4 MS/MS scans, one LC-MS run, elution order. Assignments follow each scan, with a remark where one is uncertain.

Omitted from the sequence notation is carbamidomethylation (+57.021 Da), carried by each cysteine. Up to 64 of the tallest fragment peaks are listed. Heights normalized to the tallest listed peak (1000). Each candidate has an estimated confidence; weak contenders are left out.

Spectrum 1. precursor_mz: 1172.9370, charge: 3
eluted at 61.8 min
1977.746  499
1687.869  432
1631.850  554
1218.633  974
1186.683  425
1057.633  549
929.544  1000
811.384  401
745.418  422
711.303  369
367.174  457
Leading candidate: THQSQEVISAYQDLTKEELEEKAIEVTIAGR at M+1, 55%
Peak annotations: 367.17 b3+ | 711.30 b6+ | 745.42 y7+ | 929.54 y9+ | 1057.63 y10+ | 1186.68 y11+

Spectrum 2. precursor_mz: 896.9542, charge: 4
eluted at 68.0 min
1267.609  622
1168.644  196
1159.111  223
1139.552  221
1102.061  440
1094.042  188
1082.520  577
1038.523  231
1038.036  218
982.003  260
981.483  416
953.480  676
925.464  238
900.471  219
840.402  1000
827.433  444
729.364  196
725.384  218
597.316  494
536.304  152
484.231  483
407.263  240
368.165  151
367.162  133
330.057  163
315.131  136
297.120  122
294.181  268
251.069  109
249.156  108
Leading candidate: AGFAHLQDLEGQIQIYVRKDSVGDDQYEIFK at M+2, 99%
Modified residues: none
Peak annotations: 294.18 y2+ | 297.12 internal EGQ-H2O | 315.13 internal EGQ | 407.26 y3+ | 484.23 b5+ | 536.30 y4+ | 597.32 b6+ | 725.38 b7+ | 827.43 y6+ | 840.40 b8+ | 953.48 b9+ | 981.48 y16++ | 1038.04 y17++ | 1082.52 b10+ | 1102.06 y18++ | 1139.55 b11+ | 1267.61 b12+

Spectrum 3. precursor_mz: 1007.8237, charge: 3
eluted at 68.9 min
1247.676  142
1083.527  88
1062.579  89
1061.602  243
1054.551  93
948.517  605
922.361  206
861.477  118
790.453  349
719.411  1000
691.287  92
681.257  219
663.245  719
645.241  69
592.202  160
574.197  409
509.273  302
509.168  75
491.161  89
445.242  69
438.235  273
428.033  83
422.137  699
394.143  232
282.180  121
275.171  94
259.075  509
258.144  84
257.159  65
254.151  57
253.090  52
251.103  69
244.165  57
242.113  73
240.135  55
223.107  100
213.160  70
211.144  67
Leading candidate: QMYSTASTAVIVGGSSYADAISAAPLAYQK, 90%
Modified residues: none
Precursor error: -10.2 ppm
Peak annotations: 211.14 internal PL | 213.16 internal VI | 223.11 internal YS-CO | 240.14 internal AAP | 251.10 internal YS | 257.16 y2-H2O+ | 258.14 y2-NH3+ | 275.17 y2+ | 282.18 internal APL | 438.24 y3+ | 445.24 internal PLAY | 509.27 y4+ | 719.41 y6+ | 790.45 y7+ | 861.48 y8+ | 948.52 y9+ | 1061.60 y10+ | 1247.68 y12+

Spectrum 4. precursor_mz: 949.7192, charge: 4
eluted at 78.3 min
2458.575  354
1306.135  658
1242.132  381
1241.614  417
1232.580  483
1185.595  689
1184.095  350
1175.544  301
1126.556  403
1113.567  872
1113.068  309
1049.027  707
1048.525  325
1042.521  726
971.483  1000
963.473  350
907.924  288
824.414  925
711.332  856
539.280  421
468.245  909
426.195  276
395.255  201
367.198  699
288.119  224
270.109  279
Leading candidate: EGTVGLITYMRTDSTRISNTAVDEAAAFIDQTYGK at M+1, 90%
Modified residues: none
Peak annotations: 270.11 b3-H2O+ | 288.12 b3+ | 367.20 y3+ | 426.20 b5-H2O+ | 468.25 y4+ | 539.28 b6-H2O+ | 711.33 y6+ | 824.41 y7+ | 971.48 y8+ | 1042.52 y9+ | 1048.53 b19++ | 1049.03 b19++ 13C | 1113.57 y10+ | 1184.10 b22++ | 1241.61 b23++ | 1306.14 b24++

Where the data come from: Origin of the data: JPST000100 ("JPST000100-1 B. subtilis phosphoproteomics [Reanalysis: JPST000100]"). The biological source of the sample is Bacillus subtilis. Recorded for this sample: extract: phosphopeptide enrichment. The protease here was trypsin. Instrument: TripleTOF 5600.